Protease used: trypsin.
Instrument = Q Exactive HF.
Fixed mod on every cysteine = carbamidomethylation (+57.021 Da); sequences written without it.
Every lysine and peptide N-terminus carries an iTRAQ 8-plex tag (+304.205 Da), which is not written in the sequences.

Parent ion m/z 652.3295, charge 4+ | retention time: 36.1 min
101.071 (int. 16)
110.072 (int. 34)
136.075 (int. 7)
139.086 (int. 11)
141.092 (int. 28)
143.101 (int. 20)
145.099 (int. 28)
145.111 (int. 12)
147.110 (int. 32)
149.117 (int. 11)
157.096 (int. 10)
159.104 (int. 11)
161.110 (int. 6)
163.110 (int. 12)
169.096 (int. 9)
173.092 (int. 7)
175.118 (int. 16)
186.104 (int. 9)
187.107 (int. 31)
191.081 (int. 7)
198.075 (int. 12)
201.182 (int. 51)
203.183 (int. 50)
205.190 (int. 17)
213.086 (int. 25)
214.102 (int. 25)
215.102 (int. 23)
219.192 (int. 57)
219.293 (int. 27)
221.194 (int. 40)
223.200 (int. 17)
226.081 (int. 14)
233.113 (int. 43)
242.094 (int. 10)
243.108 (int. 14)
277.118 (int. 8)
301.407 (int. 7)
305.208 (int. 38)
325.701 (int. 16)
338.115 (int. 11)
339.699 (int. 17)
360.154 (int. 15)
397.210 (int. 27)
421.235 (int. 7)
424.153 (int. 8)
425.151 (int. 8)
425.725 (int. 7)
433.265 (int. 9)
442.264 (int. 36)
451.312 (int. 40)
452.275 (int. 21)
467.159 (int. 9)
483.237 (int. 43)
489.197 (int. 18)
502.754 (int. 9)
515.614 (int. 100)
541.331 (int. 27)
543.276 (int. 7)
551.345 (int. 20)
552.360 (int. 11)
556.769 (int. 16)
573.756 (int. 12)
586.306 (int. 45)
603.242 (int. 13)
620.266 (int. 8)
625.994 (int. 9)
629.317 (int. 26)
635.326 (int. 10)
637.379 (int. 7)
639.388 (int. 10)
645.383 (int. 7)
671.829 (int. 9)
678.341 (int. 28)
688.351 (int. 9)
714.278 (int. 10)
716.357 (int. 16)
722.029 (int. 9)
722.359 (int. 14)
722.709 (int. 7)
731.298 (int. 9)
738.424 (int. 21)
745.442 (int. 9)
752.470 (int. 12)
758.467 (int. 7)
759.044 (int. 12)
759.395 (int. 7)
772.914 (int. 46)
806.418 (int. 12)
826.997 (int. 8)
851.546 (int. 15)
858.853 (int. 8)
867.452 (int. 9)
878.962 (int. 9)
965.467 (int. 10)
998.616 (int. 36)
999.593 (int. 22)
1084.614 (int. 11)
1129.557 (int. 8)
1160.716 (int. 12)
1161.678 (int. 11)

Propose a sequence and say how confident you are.
#1 HVHDGDFKPDFENQVDV - 99%

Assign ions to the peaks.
{"immonium Q": 101.071, "immonium H": 110.072, "y2-H2O": 215.102, "y2": 233.113, "whole tag": 305.208, "b3++": 339.699, "internal PDF": 360.154, "b4++": 397.210, "b5++": 425.725, "b1": 442.264, "b6++": 483.237, "b8+++": 515.614, "b2": 541.331, "b7++": 556.769, "b10+++": 586.306, "b11+++": 635.326, "internal KPD": 645.383, "b12+++": 678.341, "b13+++": 716.357, "y16+++": 722.359, "b14+++": 759.044, "b8++": 772.914, "b10++": 878.962, "b6": 965.467, "b14-NH3++": 1129.557}

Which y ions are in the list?
y2 and y16.

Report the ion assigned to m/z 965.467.
m/z 965.467, ion b6, the first 6 residues (HVHDGD), charge 1+.

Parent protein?
Putative basement membrane-specific heparan sulfate proteoglycan core protein-like (C7M84_024879, A0A423TZT5), residues 2 to 18.